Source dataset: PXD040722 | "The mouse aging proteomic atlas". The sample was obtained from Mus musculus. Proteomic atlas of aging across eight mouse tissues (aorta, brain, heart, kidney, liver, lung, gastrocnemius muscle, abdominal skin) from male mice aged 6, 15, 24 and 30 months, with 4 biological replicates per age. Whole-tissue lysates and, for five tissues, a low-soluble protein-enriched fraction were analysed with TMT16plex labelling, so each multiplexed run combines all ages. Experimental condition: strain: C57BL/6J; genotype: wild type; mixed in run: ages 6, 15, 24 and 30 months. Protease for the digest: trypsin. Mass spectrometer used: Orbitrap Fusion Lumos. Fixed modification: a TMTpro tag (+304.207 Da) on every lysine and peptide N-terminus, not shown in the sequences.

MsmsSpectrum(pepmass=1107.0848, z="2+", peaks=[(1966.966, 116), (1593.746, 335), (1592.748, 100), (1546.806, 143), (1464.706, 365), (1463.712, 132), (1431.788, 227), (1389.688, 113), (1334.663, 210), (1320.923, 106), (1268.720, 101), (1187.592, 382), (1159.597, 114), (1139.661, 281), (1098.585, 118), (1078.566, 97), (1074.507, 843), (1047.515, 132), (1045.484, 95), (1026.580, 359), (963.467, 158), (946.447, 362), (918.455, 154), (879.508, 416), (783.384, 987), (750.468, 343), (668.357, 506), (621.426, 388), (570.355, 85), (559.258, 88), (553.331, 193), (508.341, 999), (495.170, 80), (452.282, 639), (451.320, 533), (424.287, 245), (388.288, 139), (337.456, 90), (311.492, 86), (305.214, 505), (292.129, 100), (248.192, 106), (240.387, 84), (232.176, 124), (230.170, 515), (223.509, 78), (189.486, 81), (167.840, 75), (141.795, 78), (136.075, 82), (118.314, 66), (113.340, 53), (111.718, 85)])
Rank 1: FTDDYQLFEELGK
Confidence: confident, 99%
Runners-up: -
Modified residues: only the fixed ones | Elemental formula: C90[13C]14H155N17[15N]4O31 | Precursor mass error: +0.1 ppm | Matched intensity: 69% | Bonds covered: 12 of 12 | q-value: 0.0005 | Source protein: Calcium/calmodulin-dependent protein kinase type II subunit gamma (Camk2g, Q923T9) | Location: 10-22 | Species: Mus musculus | Order not fixed by the main ion series: none
Fragment matches: imm(Y) 136.08, internal-YQ 292.13, whole tag 305.21, a1 424.29, y1 451.32, b1 452.28, internal-TDDY 495.17, y2 508.34, b2 553.33, y3 621.43, b3 668.36, y4 750.47, b4 783.38, y5 879.51, a5 918.46, b5 946.45, y6 1026.58, b6 1074.51, y7 1139.66, a7 1159.60, b7 1187.59, b8 1334.66, b9 1463.71, b10 1592.75